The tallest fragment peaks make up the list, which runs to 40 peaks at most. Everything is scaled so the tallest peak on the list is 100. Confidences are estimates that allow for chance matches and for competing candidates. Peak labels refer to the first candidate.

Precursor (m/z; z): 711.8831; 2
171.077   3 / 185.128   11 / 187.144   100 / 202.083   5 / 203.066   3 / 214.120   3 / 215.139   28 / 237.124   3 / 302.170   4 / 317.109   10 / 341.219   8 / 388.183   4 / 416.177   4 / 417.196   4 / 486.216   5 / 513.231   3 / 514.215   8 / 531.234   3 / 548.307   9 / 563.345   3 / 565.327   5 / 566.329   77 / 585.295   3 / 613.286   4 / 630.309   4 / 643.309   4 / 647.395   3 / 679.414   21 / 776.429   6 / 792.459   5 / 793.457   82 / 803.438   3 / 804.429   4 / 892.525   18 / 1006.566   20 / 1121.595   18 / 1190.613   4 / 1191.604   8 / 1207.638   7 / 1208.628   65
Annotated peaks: 185.13 y1+, 341.22 y3+, 566.33 y5+, 679.41 y6+, 793.46 y7+, 892.53 y8+, 1006.57 y9+, 1121.60 y10+, 1208.63 y11+, 215.14 b2+, 302.17 b3+, 417.20 b4+, 630.31 b6+, 776.43 y7-NH3+, 1190.61 y11-H2O+, 1191.60 y11-NH3+, 513.23 b5-H2O+, 514.22 b5-NH3+, 613.29 b6-NH3+, 187.14 a2+, 203.07 internal SD, 214.12 internal NV, 317.11 internal SDN, 416.18 internal SDNV
Matches: {"TLSDNVNLPQGVR[Label:13C(6)15N(4)]": "99%"}
Modifications: a heavy SILAC label on R13
Mass error: +1.0 ppm
Matched intensity: 88%
Protein match: Serine/threonine-protein kinase DCLK1 (DCLK1, O15075)
Location: 94-106
Species: Homo sapiens
Observed mass: 1421.752 Da
Order not shown by the fragments: T1-L2, P9-Q10, G11-V12

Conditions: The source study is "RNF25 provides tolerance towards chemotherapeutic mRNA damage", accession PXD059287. The sample was obtained from Homo sapiens. Sample conditions: strain: HAP1; material: cells; dose: 5 µM; time: 4 hours; extract: diGly (ubiquitin remnant) peptide enrichment. Cleavage enzyme: trypsin. The spectra come from Q Exactive Plus, and fragmentation was by HCD.